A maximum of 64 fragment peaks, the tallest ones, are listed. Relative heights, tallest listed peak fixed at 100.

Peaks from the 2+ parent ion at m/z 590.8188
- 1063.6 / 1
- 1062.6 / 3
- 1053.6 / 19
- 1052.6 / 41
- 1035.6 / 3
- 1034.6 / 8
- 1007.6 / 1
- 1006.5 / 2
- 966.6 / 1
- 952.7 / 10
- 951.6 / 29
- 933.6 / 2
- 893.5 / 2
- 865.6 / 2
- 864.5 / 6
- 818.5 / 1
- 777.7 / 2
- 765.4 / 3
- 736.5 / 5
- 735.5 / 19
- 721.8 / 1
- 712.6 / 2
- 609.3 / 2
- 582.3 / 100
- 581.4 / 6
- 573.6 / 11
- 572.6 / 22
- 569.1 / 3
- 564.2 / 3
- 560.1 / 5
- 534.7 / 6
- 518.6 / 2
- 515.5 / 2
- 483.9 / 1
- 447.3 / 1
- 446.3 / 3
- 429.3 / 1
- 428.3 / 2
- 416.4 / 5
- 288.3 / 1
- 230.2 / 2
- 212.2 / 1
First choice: KTSEYGVQLR
P(correct): 0.99
PTMs: none | Calculated mass: 1179.6248 Da | Bonds covered: 9 of 9 | From protein: Small ribosomal subunit protein uS4 (rpsD, Q8A4A1)
Annotated peaks: 582.3 -> p-H2O 2+ | 1052.6 -> y9 | 951.6 -> y8 | 735.5 -> y6 | 1053.6 -> y9 isotope | 952.7 -> y8 isotope | 1034.6 -> y9-H2O | 864.5 -> y7 | 581.4 -> a5 | 416.4 -> y3 | 736.5 -> y6 isotope | 446.3 -> b4 | 765.4 -> b7 | 1006.5 -> b9 | 515.5 -> y4 | 933.6 -> y8-H2O | 609.3 -> b5 | 428.3 -> b4-H2O | 865.6 -> y7 isotope | 230.2 -> b2 | 893.5 -> b8 | 447.3 -> b4 isotope | 1007.6 -> b9 isotope | 288.3 -> y2

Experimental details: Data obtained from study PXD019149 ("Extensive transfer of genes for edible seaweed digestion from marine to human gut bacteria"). The analysed material came from Bacteroides thetaiotaomicron. Recorded for this sample: strain: 3731. The sample was digested using trypsin. Spectra from LTQ Orbitrap Classic, fragmentation method CID. Fragment tolerance: 0.5 m/z.